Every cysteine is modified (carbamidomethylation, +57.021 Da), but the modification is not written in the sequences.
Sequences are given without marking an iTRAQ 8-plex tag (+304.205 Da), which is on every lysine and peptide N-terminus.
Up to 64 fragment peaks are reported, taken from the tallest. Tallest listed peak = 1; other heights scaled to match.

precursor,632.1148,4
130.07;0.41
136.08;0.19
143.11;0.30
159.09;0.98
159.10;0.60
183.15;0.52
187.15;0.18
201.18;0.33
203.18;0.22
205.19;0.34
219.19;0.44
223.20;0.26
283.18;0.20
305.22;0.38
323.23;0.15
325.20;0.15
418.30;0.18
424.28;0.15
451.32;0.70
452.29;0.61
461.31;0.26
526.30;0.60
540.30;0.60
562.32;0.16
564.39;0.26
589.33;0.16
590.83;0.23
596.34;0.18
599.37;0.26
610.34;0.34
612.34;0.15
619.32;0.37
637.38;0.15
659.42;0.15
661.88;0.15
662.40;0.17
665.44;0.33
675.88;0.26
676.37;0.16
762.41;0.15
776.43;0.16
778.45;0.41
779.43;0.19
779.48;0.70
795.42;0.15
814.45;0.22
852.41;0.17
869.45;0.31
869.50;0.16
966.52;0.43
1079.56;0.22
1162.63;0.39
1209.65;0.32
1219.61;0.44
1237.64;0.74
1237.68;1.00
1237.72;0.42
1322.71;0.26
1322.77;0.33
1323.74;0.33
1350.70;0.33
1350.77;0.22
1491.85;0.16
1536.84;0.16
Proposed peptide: RFTCPLTGIWPINTLK [firm, 99%]
PTMs: only the fixed ones
Chemical formula: C103[13C]14H189N29[15N]2O28S
Precursor error: -5.9 ppm
Matched intensity: 35%
Bonds covered: 11 of 15
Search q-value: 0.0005
Protein match: Beta-2-glycoprotein 1 (APOH, A0ABI7X0V5)
Protein positions: 63-78
Taxon: Felis catus
Observed mass: 2524.430 Da
Residues the ladder does not order: F2-C4, P11-I12, T14-L15
Explained peaks: 1237.68: b8, 159.09: immonium W, 451.32: y1, 779.48: y4, 540.30: b6++, 966.52: b5, 1162.63: b7-H2O, 610.34: b8-H2O++, 665.44: y3, 1322.77: a9, 869.45: b4, 461.31: b1, 675.88: b9++, 590.83: b7++, 1350.77: b9, 1536.84: b10

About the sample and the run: Sample: Felis catus. Sample details: time: 7 days post-infection. Proteins were digested with trypsin. Spectrometer: TripleTOF 5600.